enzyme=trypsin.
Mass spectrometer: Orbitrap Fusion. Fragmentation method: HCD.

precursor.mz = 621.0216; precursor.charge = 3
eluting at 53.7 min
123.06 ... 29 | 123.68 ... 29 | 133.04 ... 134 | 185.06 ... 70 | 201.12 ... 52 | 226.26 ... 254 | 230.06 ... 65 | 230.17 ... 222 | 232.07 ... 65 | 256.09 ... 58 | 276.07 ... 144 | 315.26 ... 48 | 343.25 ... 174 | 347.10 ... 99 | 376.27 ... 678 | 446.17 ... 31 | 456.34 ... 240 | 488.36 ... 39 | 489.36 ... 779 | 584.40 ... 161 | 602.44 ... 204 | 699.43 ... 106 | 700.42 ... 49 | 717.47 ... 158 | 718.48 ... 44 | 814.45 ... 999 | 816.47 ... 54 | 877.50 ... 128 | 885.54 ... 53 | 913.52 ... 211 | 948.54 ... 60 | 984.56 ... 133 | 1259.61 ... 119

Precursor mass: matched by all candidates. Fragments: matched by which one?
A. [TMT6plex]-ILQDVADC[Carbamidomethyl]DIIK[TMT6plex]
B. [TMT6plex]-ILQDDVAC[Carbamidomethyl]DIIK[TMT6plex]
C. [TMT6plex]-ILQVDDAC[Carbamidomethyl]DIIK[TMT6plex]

Answer B: [TMT6plex]-ILQDDVAC[Carbamidomethyl]DIIK[TMT6plex]. Count of matched b and y ions: 11 for A, 14 for B and 12 for C.

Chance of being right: 99%
Peak labels:
mz,ion
376.27,y1
489.36,y2
602.44,y3
717.47,y4
877.50,y5
948.54,y6
343.25,b1
456.34,b2
584.40,b3
699.43,b4
814.45,b5
913.52,b6
984.56,b7
1259.61,b9
315.26,a1
232.07,int AC[Carbamidomethyl]
276.07,int C[Carbamidomethyl]D
347.10,int AC[Carbamidomethyl]D
446.17,int DVAC[Carbamidomethyl]
133.04,C(cam) immonium
230.17,cleaved tag